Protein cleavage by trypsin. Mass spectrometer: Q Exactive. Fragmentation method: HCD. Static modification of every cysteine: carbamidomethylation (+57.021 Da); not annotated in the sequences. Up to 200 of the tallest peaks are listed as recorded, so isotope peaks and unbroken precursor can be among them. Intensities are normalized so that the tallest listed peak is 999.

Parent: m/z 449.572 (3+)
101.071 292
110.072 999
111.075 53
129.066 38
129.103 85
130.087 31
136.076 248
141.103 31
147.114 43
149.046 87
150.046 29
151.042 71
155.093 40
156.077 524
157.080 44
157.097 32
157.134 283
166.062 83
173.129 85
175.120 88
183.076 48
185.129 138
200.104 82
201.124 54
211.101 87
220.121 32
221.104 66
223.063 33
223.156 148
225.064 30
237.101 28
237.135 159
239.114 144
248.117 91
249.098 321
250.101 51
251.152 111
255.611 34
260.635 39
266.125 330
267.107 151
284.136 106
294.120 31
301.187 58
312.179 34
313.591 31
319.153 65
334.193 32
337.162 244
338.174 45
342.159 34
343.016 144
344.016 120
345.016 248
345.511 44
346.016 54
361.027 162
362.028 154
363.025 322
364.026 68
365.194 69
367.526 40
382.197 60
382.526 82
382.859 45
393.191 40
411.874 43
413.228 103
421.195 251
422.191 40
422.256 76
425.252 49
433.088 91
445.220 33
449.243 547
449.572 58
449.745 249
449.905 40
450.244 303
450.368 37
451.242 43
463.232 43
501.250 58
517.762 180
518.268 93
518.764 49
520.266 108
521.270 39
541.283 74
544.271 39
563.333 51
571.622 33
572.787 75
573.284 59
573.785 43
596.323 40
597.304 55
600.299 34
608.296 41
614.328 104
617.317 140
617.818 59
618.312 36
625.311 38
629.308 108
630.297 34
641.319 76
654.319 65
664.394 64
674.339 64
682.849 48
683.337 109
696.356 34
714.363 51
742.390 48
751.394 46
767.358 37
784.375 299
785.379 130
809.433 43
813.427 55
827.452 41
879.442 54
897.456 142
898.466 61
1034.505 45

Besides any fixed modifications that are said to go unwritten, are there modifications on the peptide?
No, nothing to report.

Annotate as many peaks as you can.
110.07: Imm-H; 156.08: y1; 266.13: y2-H2O; 450.24: int AQHI; 784.38: y6; 101.07: Imm-Q; 157.13: a2; 421.20: y3; 136.08: Imm-Y; 337.16: int AQH; 517.76: y8^2+; 237.14: int VH; 267.11: y2-NH3; 223.16: int HI-CO; 897.46: y7; 617.32: y10^2+; 185.13: b2; 785.38: y6 isotope; 251.15: int HI; 683.34: y5; 520.27: y4; 284.14: y2; 518.27: y8^2+ isotope; 211.10: y3^2+; 200.10: int AQ; 572.79: y9-H2O^2+; 365.19: int VHQ; 898.47: y7 isotope; 573.28: y9-H2O^2+ isotope; 617.82: y10^2+ isotope; 501.25: int TYVH; 449.57: precursor^3+; 879.44: y7-H2O; 111.08: Imm-H isotope; 563.33: b5; 1034.51: y8; 157.08: y1 isotope; 345.51: y8^3+; 411.87: y10^3+; 573.79: y9-H2O^2+ 2nd isotope; 809.43: b7-H2O; 827.45: b7; 449.91: precursor^3+ isotope; 596.32: b10^2+; 260.64: y4^2+; 521.27: y4 isotope; 767.36: y6-NH3

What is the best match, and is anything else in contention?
{"LAQHITYVHQH": "confident, 99%"}